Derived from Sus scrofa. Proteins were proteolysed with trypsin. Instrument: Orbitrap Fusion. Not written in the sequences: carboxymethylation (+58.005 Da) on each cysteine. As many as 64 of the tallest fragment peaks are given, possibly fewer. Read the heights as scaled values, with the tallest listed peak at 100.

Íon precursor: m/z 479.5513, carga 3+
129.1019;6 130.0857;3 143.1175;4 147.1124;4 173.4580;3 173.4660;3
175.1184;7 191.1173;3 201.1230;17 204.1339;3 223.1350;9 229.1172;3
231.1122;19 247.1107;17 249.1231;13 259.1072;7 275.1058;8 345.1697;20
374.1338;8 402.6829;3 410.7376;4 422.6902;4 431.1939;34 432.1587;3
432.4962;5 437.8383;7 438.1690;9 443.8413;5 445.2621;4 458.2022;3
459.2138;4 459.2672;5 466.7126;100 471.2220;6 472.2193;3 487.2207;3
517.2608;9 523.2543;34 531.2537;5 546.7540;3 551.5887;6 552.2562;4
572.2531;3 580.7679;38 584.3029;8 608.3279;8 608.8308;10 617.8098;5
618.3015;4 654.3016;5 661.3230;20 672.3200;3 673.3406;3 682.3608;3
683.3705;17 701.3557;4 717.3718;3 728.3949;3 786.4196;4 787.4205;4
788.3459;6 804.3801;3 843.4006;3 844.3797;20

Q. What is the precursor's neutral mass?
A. 1435.632 Da, i.e. (m/z − 1.00728) × 3.

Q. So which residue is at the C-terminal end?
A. Arginine (R)

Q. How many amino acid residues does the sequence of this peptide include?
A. Its length is 12 residues.

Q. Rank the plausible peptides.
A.
#1 EFDIAGDEDNRR: 99%

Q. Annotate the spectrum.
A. y8^2 (466.7126); y10^2 (580.7679); y7^2 (431.1939); y9^2 (523.2543); y5^2 (345.1697); DI-CO internal (201.1230); a2 (249.1231); y3^2 (223.1350); b3-H2O (374.1338); b2-H2O (259.1072); y1 (175.1184); y11^2 (654.3016); y3 (445.2621); y10-NH3^2 (572.2531); y8-NH3^2 (458.2022); y6^2 (402.6829); b4-H2O (487.2207); DI internal (229.1172)

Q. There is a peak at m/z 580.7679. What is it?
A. The m/z 580.7679 peak is y10^2, meaning the last 10 residues (DIAGDEDNRR), charge 2+.

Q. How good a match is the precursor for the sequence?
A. The error is -0.5 ppm relative to the theoretical m/z of 479.5515.

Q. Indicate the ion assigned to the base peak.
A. At m/z 466.7126 the ion is y8^2, which denotes the last 8 residues (AGDEDNRR), charge 2+.

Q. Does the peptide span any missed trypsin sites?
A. 1, after R11.